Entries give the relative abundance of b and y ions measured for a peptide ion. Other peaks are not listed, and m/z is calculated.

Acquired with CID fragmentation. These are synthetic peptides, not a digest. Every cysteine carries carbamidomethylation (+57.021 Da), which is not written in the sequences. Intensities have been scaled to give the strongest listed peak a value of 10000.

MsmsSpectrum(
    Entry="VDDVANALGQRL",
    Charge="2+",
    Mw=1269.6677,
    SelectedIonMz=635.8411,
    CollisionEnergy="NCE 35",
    ions={215.103: (294, "b2"), 288.203: (1803, "y2"), 329.206: (30, "y6^2"), 330.130: (1755, "b3"), 386.227: (27, "y7^2"), 416.262: (1124, "y3"), 421.746: (99, "y8^2"), 429.198: (1385, "b4"), 471.280: (316, "y9^2"), 473.283: (10000, "y4"), 500.235: (1472, "b5"), 528.793: (709, "y10^2"), 570.294: (8105, "b11^2"), 586.307: (5425, "y11^2"), 586.367: (5425, "y5"), 614.278: (911, "b6"), 657.404: (1918, "y6"), 685.315: (1475, "b7"), 771.447: (4238, "y7"), 798.399: (3579, "b8"), 842.484: (4958, "y8"), 855.421: (494, "b9"), 941.553: (670, "y9"), 983.479: (1655, "b10"), 1056.580: (532, "y10"), 1171.607: (185, "y11")}
)

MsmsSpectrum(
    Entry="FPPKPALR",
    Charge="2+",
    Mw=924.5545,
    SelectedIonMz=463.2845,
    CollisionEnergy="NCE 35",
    ions={175.119: (1752, "y1"), 245.128: (2452, "b2"), 284.168: (270, "b5^2"), 288.203: (144, "y2"), 292.698: (189, "y5^2"), 341.224: (1874, "y6^2"), 342.181: (272, "b3"), 359.240: (1862, "y3"), 376.229: (387, "b7^2"), 389.750: (7686, "y7^2"), 456.293: (2346, "y4"), 470.276: (152, "b4"), 567.329: (99, "b5"), 584.388: (573, "y5"), 638.366: (365, "b6"), 681.441: (10000, "y6"), 751.450: (879, "b7"), 778.493: (431, "y7")}
)

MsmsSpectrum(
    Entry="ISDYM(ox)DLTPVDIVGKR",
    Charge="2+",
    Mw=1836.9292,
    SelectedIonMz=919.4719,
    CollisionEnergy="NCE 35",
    ions={303.214: (49, "y2"), 316.150: (79, "b3"), 360.235: (440, "y3"), 442.272: (112, "y8^2"), 459.304: (533, "y4"), 479.214: (131, "b4"), 492.795: (40, "y9^2"), 549.338: (116, "y10^2"), 572.388: (2323, "y5"), 606.851: (111, "y11^2"), 626.249: (293, "b5"), 680.369: (345, "y12^2"), 687.415: (977, "y6"), 741.276: (1447, "b6"), 761.900: (3621, "y13^2"), 786.483: (146, "y7"), 819.414: (1109, "y14^2"), 832.416: (79, "b15^2"), 854.360: (798, "b7"), 862.930: (991, "y15^2"), 883.536: (10000, "y8"), 955.408: (660, "b8"), 984.584: (4612, "y9"), 1052.460: (49, "b9"), 1097.668: (2374, "y10"), 1151.529: (137, "b10"), 1212.695: (1492, "y11"), 1266.556: (458, "b11"), 1359.730: (387, "y12"), 1379.640: (108, "b12"), 1478.708: (164, "b13"), 1522.793: (18, "y13"), 1535.730: (16, "b14"), 1637.820: (40, "y14"), 1663.825: (168, "b15"), 1724.852: (3, "y15")}
)

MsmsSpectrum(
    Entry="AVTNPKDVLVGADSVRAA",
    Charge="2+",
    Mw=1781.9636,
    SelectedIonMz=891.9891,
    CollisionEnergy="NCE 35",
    ions={272.160: (104, "b3"), 317.193: (272, "y3"), 386.203: (223, "b4"), 416.262: (189, "y4"), 423.227: (50, "y9^2"), 483.256: (133, "b5"), 503.294: (3896, "y5"), 519.303: (65, "b10^2"), 529.304: (65, "y11^2"), 547.814: (105, "b11^2"), 583.332: (184, "b12^2"), 611.351: (470, "b6"), 618.321: (1257, "y6"), 650.865: (728, "y13^2"), 684.362: (178, "b14^2"), 689.358: (1224, "y7"), 699.391: (4727, "y14^2"), 726.378: (4126, "b7"), 733.896: (272, "b15^2"), 746.379: (9922, "y8"), 756.412: (1860, "y15^2"), 806.936: (4011, "y16^2"), 811.947: (2297, "b16^2"), 825.446: (10000, "b8"), 845.448: (5283, "y9"), 847.465: (4631, "b17^2"), 856.471: (3809, "y17^2"), 938.531: (1281, "b9"), 958.532: (6011, "y10"), 1037.599: (2108, "b10"), 1057.600: (4192, "y11"), 1094.620: (360, "b11"), 1165.658: (537, "b12"), 1172.627: (4956, "y12"), 1280.684: (2090, "b13"), 1300.722: (880, "y13"), 1367.717: (162, "b14"), 1397.775: (4780, "y14"), 1466.785: (281, "b15"), 1511.818: (345, "y15"), 1612.865: (244, "y16")}
)

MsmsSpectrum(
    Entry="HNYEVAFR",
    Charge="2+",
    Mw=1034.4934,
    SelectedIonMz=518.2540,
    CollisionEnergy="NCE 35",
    ions={175.119: (1212, "y1"), 246.650: (11, "y4^2"), 252.109: (3501, "b2"), 322.145: (279, "b5^2"), 322.187: (279, "y2"), 393.224: (968, "y3"), 415.172: (625, "b3"), 431.198: (10, "b7^2"), 449.725: (48, "y7^2"), 492.293: (2102, "y4"), 544.215: (768, "b4"), 621.336: (2754, "y5"), 643.283: (527, "b5"), 714.321: (510, "b6"), 784.399: (10000, "y6"), 861.389: (470, "b7"), 898.442: (9131, "y7")}
)

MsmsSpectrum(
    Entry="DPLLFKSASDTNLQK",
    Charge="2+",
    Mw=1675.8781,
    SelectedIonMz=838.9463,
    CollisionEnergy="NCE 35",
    ions={275.171: (59, "y2"), 326.171: (410, "b3"), 388.255: (75, "y3"), 401.229: (5, "b7^2"), 438.725: (3, "y8^2"), 439.255: (460, "b4"), 480.263: (32, "b9^2"), 482.241: (3, "y9^2"), 502.298: (87, "y4"), 537.777: (22, "b10^2"), 546.288: (58, "y10^2"), 586.324: (670, "b5"), 588.301: (22, "b11^2"), 603.346: (833, "y5"), 619.822: (153, "y11^2"), 645.322: (78, "b12^2"), 676.364: (469, "y12^2"), 701.864: (77, "b13^2"), 714.419: (154, "b6"), 718.373: (238, "y6"), 732.906: (468, "y13^2"), 765.894: (93, "b14^2"), 781.433: (10000, "y14^2"), 801.451: (213, "b7"), 805.405: (519, "y7"), 872.488: (158, "b8"), 876.442: (545, "y8"), 959.520: (269, "b9"), 963.474: (1854, "y9"), 1074.547: (576, "b10"), 1091.569: (821, "y10"), 1175.594: (90, "b11"), 1238.638: (979, "y11"), 1289.637: (101, "b12"), 1351.722: (251, "y12"), 1402.721: (142, "b13"), 1464.806: (11, "y13"), 1530.780: (116, "b14")}
)

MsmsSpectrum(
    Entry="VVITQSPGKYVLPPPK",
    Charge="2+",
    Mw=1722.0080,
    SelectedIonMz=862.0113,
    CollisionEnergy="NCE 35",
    ions={244.166: (233, "y2"), 312.228: (303, "b3"), 341.218: (3328, "y3"), 413.276: (355, "b4"), 438.271: (10000, "y4"), 455.771: (29, "b9^2"), 471.295: (56, "y8^2"), 499.805: (44, "y9^2"), 537.303: (83, "b10^2"), 541.334: (388, "b5"), 548.332: (276, "y10^2"), 551.355: (778, "y5"), 591.848: (596, "y11^2"), 628.366: (909, "b6"), 643.379: (177, "b12^2"), 650.424: (296, "y6"), 655.877: (401, "y12^2"), 706.401: (3584, "y13^2"), 725.419: (198, "b7"), 740.432: (334, "b14^2"), 762.943: (4460, "y14^2"), 782.441: (236, "b8"), 788.958: (266, "b15^2"), 812.477: (611, "y15^2"), 813.487: (1085, "y7"), 910.536: (178, "b9"), 941.582: (282, "y8"), 998.603: (594, "y9"), 1073.599: (340, "b10"), 1095.656: (6235, "y10"), 1172.667: (897, "b11"), 1182.688: (3699, "y11"), 1285.751: (7920, "b12"), 1310.747: (739, "y12"), 1382.804: (732, "b13"), 1411.794: (741, "y13"), 1479.857: (116, "b14"), 1524.878: (138, "y14"), 1576.910: (80, "b15")}
)

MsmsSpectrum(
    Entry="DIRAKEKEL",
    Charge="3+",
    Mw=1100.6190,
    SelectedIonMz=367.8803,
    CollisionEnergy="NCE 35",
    ions={132.102: (573, "y1"), 193.113: (104, "b3^2"), 195.123: (118, "y3^2"), 229.118: (493, "b2"), 261.145: (96, "y2"), 292.679: (188, "b5^2"), 323.692: (2981, "y5^2"), 357.201: (689, "b6^2"), 359.211: (397, "y6^2"), 385.219: (557, "b3"), 389.239: (491, "y3"), 421.248: (2080, "b7^2"), 437.261: (10000, "y7^2"), 456.257: (767, "b4"), 485.769: (2900, "b8^2"), 493.803: (691, "y8^2"), 518.282: (1887, "y4"), 584.352: (510, "b5"), 646.377: (94, "y5"), 713.394: (196, "b6"), 717.414: (43, "y6")}
)

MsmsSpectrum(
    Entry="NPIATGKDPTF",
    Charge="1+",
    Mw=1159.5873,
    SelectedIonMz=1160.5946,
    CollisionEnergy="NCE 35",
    ions={325.187: (55, "b3"), 364.187: (189, "y3"), 396.224: (298, "b4"), 479.214: (324, "y4"), 497.272: (717, "b5"), 554.293: (790, "b6"), 607.309: (398, "y5"), 664.330: (1902, "y6"), 682.388: (1670, "b7"), 765.378: (1903, "y7"), 797.415: (10000, "b8"), 836.415: (2991, "y8"), 894.468: (161, "b9"), 949.499: (851, "y9"), 995.516: (1316, "b10"), 1046.552: (1423, "y10")}
)

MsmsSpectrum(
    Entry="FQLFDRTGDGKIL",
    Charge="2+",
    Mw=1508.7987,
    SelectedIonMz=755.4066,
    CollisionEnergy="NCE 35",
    ions={245.186: (480, "y2"), 276.134: (3994, "b2"), 301.679: (87, "y6^2"), 352.203: (15, "y7^2"), 373.281: (236, "y3"), 389.218: (2102, "b3"), 404.211: (9, "b6^2"), 430.253: (2363, "y8^2"), 430.302: (2363, "y4"), 483.246: (37, "b8^2"), 487.767: (101, "y9^2"), 536.287: (379, "b4"), 540.759: (127, "b9^2"), 545.329: (276, "y5"), 561.301: (238, "y10^2"), 569.270: (174, "b10^2"), 602.351: (572, "y6"), 617.843: (1948, "y11^2"), 633.317: (6265, "b11^2"), 651.314: (1626, "b5"), 681.872: (6279, "y12^2"), 703.398: (591, "y7"), 807.415: (1738, "b6"), 859.500: (4473, "y8"), 908.462: (1338, "b7"), 965.484: (975, "b8"), 974.527: (1826, "y9"), 1080.511: (10000, "b9"), 1121.595: (2920, "y10"), 1137.532: (2277, "b10"), 1234.679: (3323, "y11"), 1265.627: (3376, "b11"), 1362.738: (17, "y12"), 1378.711: (21, "b12")}
)

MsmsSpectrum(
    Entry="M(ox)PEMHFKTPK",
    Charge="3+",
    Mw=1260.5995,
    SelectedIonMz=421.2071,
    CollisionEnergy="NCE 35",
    ions={147.113: (592, "y1"), 173.110: (189, "y3^2"), 237.158: (215, "y4^2"), 244.166: (629, "y2"), 245.095: (476, "b2"), 310.692: (1781, "y5^2"), 321.622: (970, "b5^2"), 345.213: (1013, "y3"), 374.138: (572, "b3"), 379.221: (3691, "y6^2"), 395.157: (1177, "b6^2"), 444.742: (2695, "y7^2"), 459.204: (480, "b7^2"), 473.308: (353, "y4"), 505.179: (696, "b4"), 509.263: (3875, "y8^2"), 509.728: (3875, "b8^2"), 557.789: (10000, "y9^2"), 558.254: (10000, "b9^2"), 620.377: (1033, "y5"), 642.237: (634, "b5"), 757.436: (41, "y6"), 789.306: (116, "b6"), 888.476: (127, "y7"), 917.401: (147, "b7"), 1018.448: (56, "b8")}
)